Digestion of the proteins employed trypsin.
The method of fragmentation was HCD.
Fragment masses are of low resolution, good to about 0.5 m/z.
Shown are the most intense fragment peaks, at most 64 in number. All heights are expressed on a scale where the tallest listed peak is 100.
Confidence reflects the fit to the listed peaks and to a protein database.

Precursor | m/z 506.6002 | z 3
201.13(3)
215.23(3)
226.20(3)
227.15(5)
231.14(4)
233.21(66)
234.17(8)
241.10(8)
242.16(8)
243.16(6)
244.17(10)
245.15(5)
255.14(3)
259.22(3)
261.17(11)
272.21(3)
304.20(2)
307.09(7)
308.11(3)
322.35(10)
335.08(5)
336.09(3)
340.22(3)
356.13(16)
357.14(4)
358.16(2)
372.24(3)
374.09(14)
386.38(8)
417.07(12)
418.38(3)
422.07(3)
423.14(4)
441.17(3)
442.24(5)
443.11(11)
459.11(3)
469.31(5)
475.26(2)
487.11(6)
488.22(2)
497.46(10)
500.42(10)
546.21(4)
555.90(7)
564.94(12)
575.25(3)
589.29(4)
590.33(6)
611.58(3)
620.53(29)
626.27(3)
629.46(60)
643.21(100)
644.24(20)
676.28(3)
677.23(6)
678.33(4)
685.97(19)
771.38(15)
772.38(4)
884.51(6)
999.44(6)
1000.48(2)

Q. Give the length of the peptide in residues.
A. Peptide length = 12 residues.

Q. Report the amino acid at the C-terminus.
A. Arginine (R).

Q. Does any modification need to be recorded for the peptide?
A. The answer is no.

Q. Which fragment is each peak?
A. y2 at 304.20; y3 at 417.07; y4 at 546.21; y5 at 643.21; y5^2 at 322.35; y6 at 771.38; y6^2 at 386.38; y7 at 884.51; y7^2 at 443.11; y8 at 999.44; y8^2 at 500.42; y9^2 at 564.94; y10^2 at 629.46; y11^2 at 685.97; b2 at 261.17; b6^2 at 374.09; y5-NH3 at 626.27; y10-H2O^2 at 620.53; a2 at 233.21; y5 M+1 at 644.24; y6 M+1 at 772.38; y8 M+1 at 1000.48

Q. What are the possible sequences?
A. FIEEDLKPEIER (prob. 99%)

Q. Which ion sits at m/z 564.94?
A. The peak at m/z 564.94 is assigned to y9^2, which represents the last 9 residues (EDLKPEIER), charge 2+.

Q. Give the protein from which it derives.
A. Ferri-bacillibactin esterase BesA (besA, O32102), residues 137 to 148.

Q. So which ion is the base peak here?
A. What appears at m/z 643.21 is y5, namely the last 5 residues (PEIER), charge 1+.

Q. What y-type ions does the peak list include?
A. y2, y3, y4, y5, y6, y7, y8, y9, y10 and y11.